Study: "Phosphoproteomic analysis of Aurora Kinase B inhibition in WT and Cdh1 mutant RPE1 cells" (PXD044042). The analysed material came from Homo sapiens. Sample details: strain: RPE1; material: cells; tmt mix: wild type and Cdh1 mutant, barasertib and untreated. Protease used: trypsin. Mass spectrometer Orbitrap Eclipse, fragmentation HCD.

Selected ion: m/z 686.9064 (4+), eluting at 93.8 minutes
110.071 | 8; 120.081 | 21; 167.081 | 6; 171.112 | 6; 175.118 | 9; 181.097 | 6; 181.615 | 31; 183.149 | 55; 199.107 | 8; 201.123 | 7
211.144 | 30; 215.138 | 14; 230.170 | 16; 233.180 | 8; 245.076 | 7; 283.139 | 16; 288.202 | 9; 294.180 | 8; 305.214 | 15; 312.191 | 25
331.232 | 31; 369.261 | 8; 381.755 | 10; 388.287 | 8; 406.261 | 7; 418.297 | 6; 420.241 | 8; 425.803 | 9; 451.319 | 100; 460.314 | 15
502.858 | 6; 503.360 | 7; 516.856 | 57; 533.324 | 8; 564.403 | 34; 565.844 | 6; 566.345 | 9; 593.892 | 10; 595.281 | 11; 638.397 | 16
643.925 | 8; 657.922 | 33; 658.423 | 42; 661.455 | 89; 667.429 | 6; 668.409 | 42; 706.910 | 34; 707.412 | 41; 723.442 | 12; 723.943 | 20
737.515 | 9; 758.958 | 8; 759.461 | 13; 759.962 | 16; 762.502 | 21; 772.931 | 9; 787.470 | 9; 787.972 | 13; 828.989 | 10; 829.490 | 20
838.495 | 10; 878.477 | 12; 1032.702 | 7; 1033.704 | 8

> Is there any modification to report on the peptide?
Yep: a TMTpro tag on the N-terminus, a TMTpro tag on K1, phosphorylation on S3 and a TMTpro tag on K17.

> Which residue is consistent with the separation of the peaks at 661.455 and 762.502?
The residue matching the gap of 101.047 is threonine (T), residue mass 101.048.

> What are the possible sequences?
(tmtpro)-K(tmtpro)IS(ph)LPGQMAGTPITPLK(tmtpro)
Estimated probability: 0.99

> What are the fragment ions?
171.112: int TP-CO | 181.097: int TP-H2O | 183.149: int LP-CO | 199.107: int TP | 211.144: int LP | 215.138: int IT | 283.139: int PGQ | 294.180: int TPI-H2O | 305.214: intact tag | 312.191: int TPI | 331.232: y3 2+ | 369.261: b1 2+ | 381.755: y4 2+ | 425.803: b2 2+ | 451.319: y1 | 460.314: b3-H3PO4 2+ | 516.856: b4-H3PO4 2+ | 564.403: y2 | 565.844: b4 2+ | 566.345: b4 2+ 13C | 593.892: b6-H3PO4 2+ | 657.922: b7-H3PO4 2+ | 658.423: b7-H3PO4 2+ 13C | 661.455: y3 | 706.910: b7 2+ | 707.412: b7 2+ 13C | 723.442: b8-H3PO4 2+ | 723.943: b8-H3PO4 2+ 13C | 737.515: b1 | 758.958: b9-H3PO4 2+ | 759.461: b9-H3PO4 2+ 13C | 759.962: b9-H3PO4 2+ 13C2 | 762.502: y4 | 787.470: b10-H3PO4 2+ | 787.972: b10-H3PO4 2+ 13C | 878.477: b11-NH3 2+ | 1032.702: b4-H3PO4 | 1033.704: b4-H3PO4 13C